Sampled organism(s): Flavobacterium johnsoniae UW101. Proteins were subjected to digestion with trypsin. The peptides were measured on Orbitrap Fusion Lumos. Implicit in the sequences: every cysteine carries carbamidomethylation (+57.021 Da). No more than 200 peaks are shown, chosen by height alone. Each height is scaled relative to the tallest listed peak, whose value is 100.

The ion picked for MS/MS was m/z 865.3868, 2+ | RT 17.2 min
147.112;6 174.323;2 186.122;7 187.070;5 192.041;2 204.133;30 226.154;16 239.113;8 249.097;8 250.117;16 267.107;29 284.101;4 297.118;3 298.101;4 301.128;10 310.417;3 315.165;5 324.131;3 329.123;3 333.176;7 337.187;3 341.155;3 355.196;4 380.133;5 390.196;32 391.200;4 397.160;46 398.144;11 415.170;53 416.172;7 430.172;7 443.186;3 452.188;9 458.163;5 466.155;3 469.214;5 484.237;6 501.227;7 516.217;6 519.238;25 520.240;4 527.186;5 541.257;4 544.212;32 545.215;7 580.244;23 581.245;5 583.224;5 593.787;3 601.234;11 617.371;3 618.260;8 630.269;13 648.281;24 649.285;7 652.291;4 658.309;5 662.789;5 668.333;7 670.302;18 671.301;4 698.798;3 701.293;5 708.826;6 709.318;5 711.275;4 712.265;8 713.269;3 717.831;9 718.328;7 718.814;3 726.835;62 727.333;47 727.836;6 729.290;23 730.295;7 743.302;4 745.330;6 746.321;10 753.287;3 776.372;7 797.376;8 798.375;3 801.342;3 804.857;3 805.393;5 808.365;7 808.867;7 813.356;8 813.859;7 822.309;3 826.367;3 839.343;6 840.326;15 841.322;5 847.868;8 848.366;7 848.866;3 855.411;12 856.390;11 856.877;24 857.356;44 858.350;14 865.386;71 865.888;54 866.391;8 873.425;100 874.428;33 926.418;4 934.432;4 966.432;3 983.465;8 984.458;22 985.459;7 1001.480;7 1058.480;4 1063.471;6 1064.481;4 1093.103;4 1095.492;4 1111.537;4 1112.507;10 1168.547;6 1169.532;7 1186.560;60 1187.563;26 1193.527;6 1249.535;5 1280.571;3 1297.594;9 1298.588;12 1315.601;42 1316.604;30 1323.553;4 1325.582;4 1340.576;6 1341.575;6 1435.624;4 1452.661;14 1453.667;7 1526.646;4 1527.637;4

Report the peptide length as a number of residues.
Residue count: 15.

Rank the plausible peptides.
* NYHEGQQPKEEGEGK (prob. 0.99)

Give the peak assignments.
147.112,y1
186.122,y2-H2O
187.070,internal EG
204.133,y2
226.154,internal PK
239.113,internal HE-CO
249.097,internal HE-H2O
250.117,a2
267.107,internal HE
301.128,internal YH
315.165,y3-H2O
324.131,internal HEG
333.176,y3
337.187,internal PKE-H2O
355.196,internal PKE
390.196,y4
391.200,y4 isotope
397.160,b3-H2O
398.144,b3-NH3
415.170,b3
416.172,b3 isotope
430.172,internal YHE
443.186,internal EGQQ
452.188,internal HEGQ
484.237,internal PKEE
501.227,y5-H2O
516.217,a4
519.238,y5
520.240,y5 isotope
527.186,b4-NH3
541.257,internal PKEEG
544.212,b4
545.215,b4 isotope
583.224,b5-H2O
593.787,y11²⁺
601.234,b5
630.269,y6-H2O
648.281,y6
649.285,y6 isotope
658.309,y12²⁺
670.302,internal PKEEGE
671.301,internal PKEEGE isotope
701.293,a6
711.275,b6-H2O
712.265,b6-NH3
713.269,b6-NH3 isotope
717.831,y13-H2O²⁺
718.328,y13-H2O²⁺ isotope
726.835,y13²⁺
727.333,y13²⁺ isotope
727.836,y13²⁺ 2nd isotope
729.290,b6
730.295,b6 isotope
776.372,y7
808.365,y14²⁺
808.867,y14²⁺ isotope
839.343,b7-H2O
840.326,b7-NH3
855.411,y8-H2O
856.390,parent-H2O²⁺
856.877,parent-NH3²⁺
857.356,b7
865.386,parent²⁺
865.888,parent²⁺ isotope
866.391,parent²⁺ 2nd isotope
873.425,y8
874.428,y8 isotope
983.465,y9-H2O
984.458,y9-NH3
985.459,y9-NH3 isotope
1001.480,y9
1111.537,y10-H2O
1112.507,y10-NH3
1168.547,y11-H2O
1169.532,y11-NH3
1186.560,y11
1187.563,y11 isotope
1193.527,b10-H2O
1297.594,y12-H2O
1298.588,y12-NH3
1315.601,y12
1316.604,y12 isotope
1323.553,b11-NH3
1340.576,b11
1341.575,b11 isotope
1435.624,y13-NH3
1452.661,y13
1453.667,y13 isotope
1526.646,b13
1527.637,b13 isotope